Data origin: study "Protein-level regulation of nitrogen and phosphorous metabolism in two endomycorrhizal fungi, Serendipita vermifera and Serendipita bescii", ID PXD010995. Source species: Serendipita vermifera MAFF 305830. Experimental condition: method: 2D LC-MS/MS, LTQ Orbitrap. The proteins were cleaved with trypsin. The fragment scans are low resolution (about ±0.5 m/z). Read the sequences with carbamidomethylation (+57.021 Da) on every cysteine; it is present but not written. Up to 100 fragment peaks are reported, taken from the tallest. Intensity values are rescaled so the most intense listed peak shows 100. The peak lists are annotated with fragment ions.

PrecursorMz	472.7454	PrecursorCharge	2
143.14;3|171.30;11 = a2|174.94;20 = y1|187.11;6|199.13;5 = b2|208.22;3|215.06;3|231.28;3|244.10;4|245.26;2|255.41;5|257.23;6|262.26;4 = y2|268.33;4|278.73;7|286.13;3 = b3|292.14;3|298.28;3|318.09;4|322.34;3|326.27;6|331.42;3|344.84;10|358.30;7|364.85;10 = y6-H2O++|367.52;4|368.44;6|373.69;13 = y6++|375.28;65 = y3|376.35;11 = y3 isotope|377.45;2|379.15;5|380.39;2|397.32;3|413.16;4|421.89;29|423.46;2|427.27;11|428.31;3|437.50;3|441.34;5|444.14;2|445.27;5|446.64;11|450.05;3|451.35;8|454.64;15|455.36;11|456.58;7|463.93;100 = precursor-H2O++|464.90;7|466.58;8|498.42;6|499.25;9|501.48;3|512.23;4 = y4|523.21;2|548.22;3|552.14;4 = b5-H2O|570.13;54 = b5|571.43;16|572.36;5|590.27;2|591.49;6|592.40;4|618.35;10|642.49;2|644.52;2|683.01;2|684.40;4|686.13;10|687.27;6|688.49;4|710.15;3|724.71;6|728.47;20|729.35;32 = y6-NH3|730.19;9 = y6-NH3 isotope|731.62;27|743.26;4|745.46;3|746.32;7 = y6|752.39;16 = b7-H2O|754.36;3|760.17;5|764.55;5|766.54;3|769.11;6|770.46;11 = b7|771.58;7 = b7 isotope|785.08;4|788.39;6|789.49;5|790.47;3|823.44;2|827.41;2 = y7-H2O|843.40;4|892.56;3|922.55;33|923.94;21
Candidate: VVSFDISR + a sodium ion in place of a proton (+21.982 Da) (site open)
Estimated confidence: probable, 90%
Protein's organism: Serendipita vermifera
Measured neutral mass: 943.476 Da